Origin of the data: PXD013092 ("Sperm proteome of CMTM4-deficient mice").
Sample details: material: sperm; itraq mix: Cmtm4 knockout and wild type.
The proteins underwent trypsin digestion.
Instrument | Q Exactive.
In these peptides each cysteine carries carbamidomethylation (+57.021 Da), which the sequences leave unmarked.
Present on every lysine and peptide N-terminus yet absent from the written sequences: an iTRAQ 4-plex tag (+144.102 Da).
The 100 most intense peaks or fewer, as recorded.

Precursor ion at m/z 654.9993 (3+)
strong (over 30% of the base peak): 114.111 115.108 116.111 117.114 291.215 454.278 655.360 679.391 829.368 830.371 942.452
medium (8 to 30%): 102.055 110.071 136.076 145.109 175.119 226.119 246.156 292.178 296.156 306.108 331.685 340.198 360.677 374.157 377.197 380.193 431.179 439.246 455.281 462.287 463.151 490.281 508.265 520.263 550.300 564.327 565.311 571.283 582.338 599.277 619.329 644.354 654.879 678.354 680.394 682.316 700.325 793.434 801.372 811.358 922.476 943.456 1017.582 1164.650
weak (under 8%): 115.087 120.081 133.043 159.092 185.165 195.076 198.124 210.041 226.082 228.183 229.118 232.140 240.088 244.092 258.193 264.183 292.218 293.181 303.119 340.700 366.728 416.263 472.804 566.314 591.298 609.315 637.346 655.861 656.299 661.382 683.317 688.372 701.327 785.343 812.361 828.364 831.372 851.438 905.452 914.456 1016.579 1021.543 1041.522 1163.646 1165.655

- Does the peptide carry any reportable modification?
  No, there is none to report.

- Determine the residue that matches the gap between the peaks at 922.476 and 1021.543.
  The two peaks differ by 99.067; this matches valine (V), residue mass 99.068.

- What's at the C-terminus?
  That is lysine (K).

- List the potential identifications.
  FFCTELVENPQYK 99%

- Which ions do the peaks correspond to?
  102.055 [imm(E)]; 114.111 [reporter ion]; 115.108 [reporter ion]; 116.111 [reporter ion]; 117.114 [reporter ion]; 120.081 [imm(F)]; 133.043 [imm(C(cam))]; 136.076 [imm(Y)]; 145.109 [cleaved tag]; 198.124 [internal-PQ-CO]; 226.082 [internal-EN-H2O]; 226.119 [internal-PQ]; 229.118 [internal-VE]; 244.092 [internal-EN]; 264.183 [a1]; 291.215 [y1]; 292.178 [b1]; 292.218 [y1 13C]; 293.181 [b1 13C]; 331.685 [y4-NH3++]; 340.198 [y4++]; 340.700 [y4++ 13C]; 439.246 [b2]; 454.278 [y2]; 455.281 [y2 13C]; 564.327 [y3-H2O]; 565.311 [y3-NH3]; 566.314 [y3-NH3 13C]; 571.283 [a3]; 582.338 [y3]; 599.277 [b3]; 661.382 [y4-H2O]; 679.391 [y4]; 680.394 [y4 13C]; 682.316 [b4-H2O]; 683.317 [b4-H2O 13C]; 700.325 [b4]; 701.327 [b4 13C]; 793.434 [y5]; 801.372 [a5]; 811.358 [b5-H2O]; 812.361 [b5-H2O 13C]; 829.368 [b5]; 830.371 [b5 13C]; 831.372 [b5 13C2]; 905.452 [y6-NH3]; 914.456 [a6]; 922.476 [y6]; 942.452 [b6]; 943.456 [b6 13C]; 1021.543 [y7]; 1041.522 [b7]